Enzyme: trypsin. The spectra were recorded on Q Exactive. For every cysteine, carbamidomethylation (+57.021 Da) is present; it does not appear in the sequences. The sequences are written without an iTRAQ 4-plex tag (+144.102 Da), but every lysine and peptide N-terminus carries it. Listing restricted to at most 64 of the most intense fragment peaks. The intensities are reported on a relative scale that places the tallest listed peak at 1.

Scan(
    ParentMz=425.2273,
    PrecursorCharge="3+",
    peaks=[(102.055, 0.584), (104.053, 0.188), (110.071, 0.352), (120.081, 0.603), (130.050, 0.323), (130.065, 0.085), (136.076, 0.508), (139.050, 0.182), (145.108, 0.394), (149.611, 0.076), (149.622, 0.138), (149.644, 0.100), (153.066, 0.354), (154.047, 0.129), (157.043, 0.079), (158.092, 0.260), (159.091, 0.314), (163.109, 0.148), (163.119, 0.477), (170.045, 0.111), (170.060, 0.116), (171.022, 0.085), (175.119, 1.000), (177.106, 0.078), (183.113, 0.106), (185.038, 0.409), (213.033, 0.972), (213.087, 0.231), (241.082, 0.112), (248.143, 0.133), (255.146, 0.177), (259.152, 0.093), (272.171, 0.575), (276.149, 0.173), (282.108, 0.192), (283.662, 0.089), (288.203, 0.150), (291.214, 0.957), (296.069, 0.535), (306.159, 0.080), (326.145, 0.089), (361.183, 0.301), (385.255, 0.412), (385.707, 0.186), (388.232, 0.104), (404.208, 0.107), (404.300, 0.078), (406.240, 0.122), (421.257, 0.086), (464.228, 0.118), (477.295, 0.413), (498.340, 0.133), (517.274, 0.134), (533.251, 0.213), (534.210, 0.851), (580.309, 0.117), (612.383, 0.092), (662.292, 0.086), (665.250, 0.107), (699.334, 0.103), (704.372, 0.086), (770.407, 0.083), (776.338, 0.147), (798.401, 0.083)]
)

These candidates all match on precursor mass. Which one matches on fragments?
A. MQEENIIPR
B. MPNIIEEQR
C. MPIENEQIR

MQEENIIPR, choice A. The b and y ions that match come to 10 for A, 2 for B and 3 for C.

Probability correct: 99%
Fragment matches:
* 175.119 = y1
* 272.171 = y2
* 385.255 = y3
* 498.340 = y4
* 612.383 = y5
* 276.149 = b1
* 404.208 = b2
* 533.251 = b3
* 662.292 = b4
* 776.338 = b5
* 158.092 = y1-NH3
* 255.146 = y2-NH3
* 102.055 = imm. E
* 104.053 = imm. M
* 145.108 = tag ion